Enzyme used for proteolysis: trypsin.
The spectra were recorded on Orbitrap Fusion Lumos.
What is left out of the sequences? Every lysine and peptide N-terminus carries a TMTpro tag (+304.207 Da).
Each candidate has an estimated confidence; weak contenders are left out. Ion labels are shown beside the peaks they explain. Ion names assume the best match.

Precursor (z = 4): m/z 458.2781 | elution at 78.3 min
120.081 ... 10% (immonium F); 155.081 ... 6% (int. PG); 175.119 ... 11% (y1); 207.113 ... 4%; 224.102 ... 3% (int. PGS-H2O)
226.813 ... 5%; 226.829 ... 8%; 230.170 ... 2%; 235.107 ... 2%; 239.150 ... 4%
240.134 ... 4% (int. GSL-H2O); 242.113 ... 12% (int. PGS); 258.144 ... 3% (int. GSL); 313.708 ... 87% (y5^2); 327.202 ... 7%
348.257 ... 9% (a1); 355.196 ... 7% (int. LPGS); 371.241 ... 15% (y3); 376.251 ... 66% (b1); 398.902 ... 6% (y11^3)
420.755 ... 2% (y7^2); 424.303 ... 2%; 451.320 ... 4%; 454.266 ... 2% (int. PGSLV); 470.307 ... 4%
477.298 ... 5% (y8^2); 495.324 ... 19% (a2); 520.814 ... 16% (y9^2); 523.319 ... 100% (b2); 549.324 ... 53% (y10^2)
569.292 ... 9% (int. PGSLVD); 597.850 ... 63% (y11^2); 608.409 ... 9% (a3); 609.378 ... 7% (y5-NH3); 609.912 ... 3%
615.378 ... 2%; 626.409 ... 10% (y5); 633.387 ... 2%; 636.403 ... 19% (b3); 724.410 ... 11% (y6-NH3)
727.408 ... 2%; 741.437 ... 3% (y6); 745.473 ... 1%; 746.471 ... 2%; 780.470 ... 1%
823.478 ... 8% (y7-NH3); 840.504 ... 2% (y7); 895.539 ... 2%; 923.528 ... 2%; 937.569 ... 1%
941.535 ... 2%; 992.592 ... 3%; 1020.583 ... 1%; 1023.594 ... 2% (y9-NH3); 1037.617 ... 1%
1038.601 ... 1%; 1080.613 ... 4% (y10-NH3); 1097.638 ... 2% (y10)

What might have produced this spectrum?
AFLPGSLVDVRPVR
Est. probability: 0.99

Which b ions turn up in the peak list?
b1, b2 and b3.